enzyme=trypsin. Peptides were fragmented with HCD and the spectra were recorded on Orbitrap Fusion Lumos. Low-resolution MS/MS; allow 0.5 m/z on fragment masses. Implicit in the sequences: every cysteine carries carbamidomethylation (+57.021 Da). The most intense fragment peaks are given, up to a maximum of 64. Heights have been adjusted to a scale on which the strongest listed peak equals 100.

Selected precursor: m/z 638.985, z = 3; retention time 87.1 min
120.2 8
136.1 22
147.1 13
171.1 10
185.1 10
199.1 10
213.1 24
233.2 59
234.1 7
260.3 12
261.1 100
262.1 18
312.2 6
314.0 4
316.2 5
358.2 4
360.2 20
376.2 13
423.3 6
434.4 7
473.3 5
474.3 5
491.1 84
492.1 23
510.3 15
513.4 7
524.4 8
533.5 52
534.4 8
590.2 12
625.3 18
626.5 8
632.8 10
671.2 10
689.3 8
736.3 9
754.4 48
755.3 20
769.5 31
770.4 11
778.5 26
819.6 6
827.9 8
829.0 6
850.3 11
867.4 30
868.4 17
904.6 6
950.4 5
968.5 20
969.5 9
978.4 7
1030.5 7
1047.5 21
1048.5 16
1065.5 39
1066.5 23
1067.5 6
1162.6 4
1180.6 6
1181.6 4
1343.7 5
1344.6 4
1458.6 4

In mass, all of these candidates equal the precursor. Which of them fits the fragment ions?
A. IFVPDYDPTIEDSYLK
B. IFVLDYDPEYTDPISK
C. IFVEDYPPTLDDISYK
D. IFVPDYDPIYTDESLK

A, i.e. IFVPDYDPTIEDSYLK. Matched b and y fragment ions: 20 for A, 7 for B, 8 for C and 13 for D.

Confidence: 99%
Fragment matches:
120.2 → imm. F
136.1 → imm. Y
147.1 → y1
233.2 → a2
260.3 → y2
261.1 → b2
360.2 → b3
423.3 → y3
434.4 → y7^2
474.3 → b8^2
510.3 → y4
524.4 → y9-18^2
533.5 → y9^2
625.3 → y5
626.5 → y5 iso1
736.3 → y6-18
754.4 → y6
755.3 → y6 iso1
769.5 → y13-18^2
778.5 → y13^2
827.9 → y14^2
850.3 → b7
867.4 → y7
868.4 → y7 iso1
950.4 → y8-18
968.5 → y8
969.5 → y8 iso1
1030.5 → b9-18
1047.5 → y9-18
1065.5 → y9
1066.5 → y9 iso1
1162.6 → y10-18
1180.6 → y10
1181.6 → y10 iso1
1343.7 → y11
1344.6 → y11 iso1
1458.6 → y12